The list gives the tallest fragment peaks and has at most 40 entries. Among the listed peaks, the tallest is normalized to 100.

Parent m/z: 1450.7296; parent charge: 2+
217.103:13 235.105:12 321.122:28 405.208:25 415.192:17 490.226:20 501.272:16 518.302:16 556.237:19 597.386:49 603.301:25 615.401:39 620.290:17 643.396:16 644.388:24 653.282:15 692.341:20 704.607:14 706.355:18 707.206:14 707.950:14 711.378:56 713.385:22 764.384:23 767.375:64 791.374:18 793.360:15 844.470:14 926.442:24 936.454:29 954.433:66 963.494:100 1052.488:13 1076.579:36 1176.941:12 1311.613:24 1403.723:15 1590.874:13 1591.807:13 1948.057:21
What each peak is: 235.105 (a2), 415.192 (b4-H2O), 490.226 (FDNL internal), 767.375 (y6), 791.374 (b8), 926.442 (a9), 954.433 (b9), 963.494 (y8), 1076.579 (y9), 1403.723 (y12)
Candidate sequences:
1. FDGILGMGYPFISVNNVLPVFDNLMK (tentative)
Precursor neutral mass: 2899.445 Da

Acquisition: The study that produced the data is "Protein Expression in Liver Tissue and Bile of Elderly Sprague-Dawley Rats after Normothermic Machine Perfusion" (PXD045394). Taxon: Rattus norvegicus. The sample: strain: Sprague-Dawley; material: liver tissue. Cleaved with trypsin. MS used: impact II.